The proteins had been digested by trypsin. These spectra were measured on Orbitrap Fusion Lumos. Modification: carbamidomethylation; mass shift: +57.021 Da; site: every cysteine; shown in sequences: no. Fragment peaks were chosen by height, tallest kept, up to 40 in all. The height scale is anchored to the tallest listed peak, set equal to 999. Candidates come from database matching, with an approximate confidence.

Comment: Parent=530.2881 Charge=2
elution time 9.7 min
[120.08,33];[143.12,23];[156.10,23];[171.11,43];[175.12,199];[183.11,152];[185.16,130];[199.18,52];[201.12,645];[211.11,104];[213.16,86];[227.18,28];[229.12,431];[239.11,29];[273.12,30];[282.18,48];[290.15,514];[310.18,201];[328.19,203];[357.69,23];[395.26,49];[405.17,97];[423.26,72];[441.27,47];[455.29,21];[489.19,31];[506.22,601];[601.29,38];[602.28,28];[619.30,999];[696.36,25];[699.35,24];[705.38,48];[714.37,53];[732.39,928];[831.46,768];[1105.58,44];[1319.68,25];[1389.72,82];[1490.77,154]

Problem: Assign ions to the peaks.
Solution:
ion	m/z
y1 +R	175.12
y2 +D	290.15
y3 +D	405.17
y4 +T	506.22
y5 +L	619.30
y6 +L	732.39
y7 +V	831.46
b2 +EV	229.12
b3 +V	328.19
b4 +L	441.27
y2-17	273.12
y4-17	489.19
y5-18	601.29
y5-17	602.28
y6-18	714.37
y6-18^2+	357.69
b2-18	211.11
b3-18	310.18
b4-18	423.26
a2	201.12
internal VL-28	185.16
internal LL-28	199.18
internal VL	213.16
internal LL	227.18

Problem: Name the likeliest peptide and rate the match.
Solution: EVVLLTDDR (99%)

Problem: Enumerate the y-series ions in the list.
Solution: y1, y2, y3, y4, y5, y6 and y7.

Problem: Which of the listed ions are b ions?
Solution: b2, b3 and b4.